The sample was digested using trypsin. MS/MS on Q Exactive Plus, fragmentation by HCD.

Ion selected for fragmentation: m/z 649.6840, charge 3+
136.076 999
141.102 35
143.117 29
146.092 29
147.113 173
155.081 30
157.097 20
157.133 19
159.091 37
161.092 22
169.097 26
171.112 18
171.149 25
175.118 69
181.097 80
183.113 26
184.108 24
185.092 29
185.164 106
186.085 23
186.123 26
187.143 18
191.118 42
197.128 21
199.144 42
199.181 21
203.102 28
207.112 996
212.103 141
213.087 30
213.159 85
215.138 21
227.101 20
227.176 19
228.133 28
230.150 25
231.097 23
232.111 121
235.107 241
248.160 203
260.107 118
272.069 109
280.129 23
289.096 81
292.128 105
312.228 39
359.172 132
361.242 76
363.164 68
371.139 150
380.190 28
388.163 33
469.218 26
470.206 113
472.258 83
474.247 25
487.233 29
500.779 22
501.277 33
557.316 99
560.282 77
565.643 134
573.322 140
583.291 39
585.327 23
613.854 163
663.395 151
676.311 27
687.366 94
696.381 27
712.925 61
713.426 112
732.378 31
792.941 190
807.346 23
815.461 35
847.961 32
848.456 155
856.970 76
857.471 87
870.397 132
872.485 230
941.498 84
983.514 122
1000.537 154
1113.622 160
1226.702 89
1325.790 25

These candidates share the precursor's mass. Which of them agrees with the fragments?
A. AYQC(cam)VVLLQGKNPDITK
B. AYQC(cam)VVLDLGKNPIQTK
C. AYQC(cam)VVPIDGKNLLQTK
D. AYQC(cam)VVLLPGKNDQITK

Option A, AYQC(cam)VVLLQGKNPDITK. Matches (b and y ions) = 19 for A, 13 for B, 11 for C and 16 for D.

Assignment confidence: firm
Fragment matches: Imm-Y at 136.08; y1 at 147.11; internal-VV-CO at 171.15; internal-NP-CO at 184.11; internal-PD-CO at 185.09; internal-VL-CO at 185.16; internal-QG at 186.09; internal-GK at 186.12; internal-IT-CO at 187.14; internal-IT-H2O at 197.13; internal-VV at 199.14; internal-LL-CO at 199.18; a2 at 207.11; internal-NP at 212.10; internal-PD at 213.09; internal-VL at 213.16; internal-IT at 215.14; internal-LL at 227.18; y2-H2O at 230.15; internal-C(cam)V-CO at 232.11; b2 at 235.11; y2 at 248.16; internal-C(cam)V at 260.11; internal-QC(cam) at 289.10; internal-YQ at 292.13; internal-VVL at 312.23; internal-C(cam)VV at 359.17; y3 at 361.24; b3 at 363.16; internal-QC(cam)V at 388.16; internal-C(cam)VVL at 472.26; internal-QC(cam)VV at 487.23; y9++ at 500.78; y10++ at 557.32; y5 at 573.32; y11++ at 613.85; y12++ at 663.40; y6 at 687.37; y13++ at 712.93; y14++ at 792.94; y7 at 815.46; y15-H2O++ at 847.96; y15-NH3++ at 848.46; y15++ at 856.97; y15++ isotope at 857.47; y8 at 872.49; y9-NH3 at 983.51; y9 at 1000.54; y10 at 1113.62; y11 at 1226.70